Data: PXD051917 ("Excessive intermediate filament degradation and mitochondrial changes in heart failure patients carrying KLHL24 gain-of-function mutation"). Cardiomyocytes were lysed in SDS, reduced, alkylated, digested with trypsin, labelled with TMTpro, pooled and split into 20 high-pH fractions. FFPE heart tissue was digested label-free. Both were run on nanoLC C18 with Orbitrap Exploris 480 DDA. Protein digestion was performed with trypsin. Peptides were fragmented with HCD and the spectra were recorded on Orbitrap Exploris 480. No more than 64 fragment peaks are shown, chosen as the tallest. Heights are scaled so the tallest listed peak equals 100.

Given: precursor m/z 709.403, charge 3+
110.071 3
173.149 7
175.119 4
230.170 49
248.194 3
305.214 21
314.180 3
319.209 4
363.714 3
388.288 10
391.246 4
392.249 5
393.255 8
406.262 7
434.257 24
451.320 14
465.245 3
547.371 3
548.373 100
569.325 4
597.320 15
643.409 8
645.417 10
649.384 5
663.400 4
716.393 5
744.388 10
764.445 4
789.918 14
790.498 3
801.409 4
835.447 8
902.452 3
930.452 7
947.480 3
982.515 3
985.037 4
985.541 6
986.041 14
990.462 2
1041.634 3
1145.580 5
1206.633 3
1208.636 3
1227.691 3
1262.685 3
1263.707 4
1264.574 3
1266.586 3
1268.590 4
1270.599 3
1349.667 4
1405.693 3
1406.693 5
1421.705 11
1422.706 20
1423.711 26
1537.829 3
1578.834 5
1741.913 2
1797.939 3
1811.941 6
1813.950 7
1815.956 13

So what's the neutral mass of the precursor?
From (m/z − 1.00728) × 3 we get 2125.187 Da.

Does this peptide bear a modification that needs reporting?
Yes, the peptide bears a TMTpro tag on the N-terminus, a TMTpro tag on K6 and a TMTpro tag on K10.

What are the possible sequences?
  [+304.2071]-EYFGEK[+304.2071]TDPK[+304.2071], probability 0.99

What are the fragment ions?
- 548.373: y2
- 434.257: b1
- 305.214: whole tag
- 597.320: b2
- 451.320: y1
- 789.918: b8 2+
- 744.388: b3
- 930.452: b5
- 406.262: a1
- 649.384: internal K[+304.2071]TD
- 1578.834: b8
- 716.393: a3
- 569.325: a2
- 663.400: y3
- 801.409: b4
- 764.445: y4
- 902.452: a5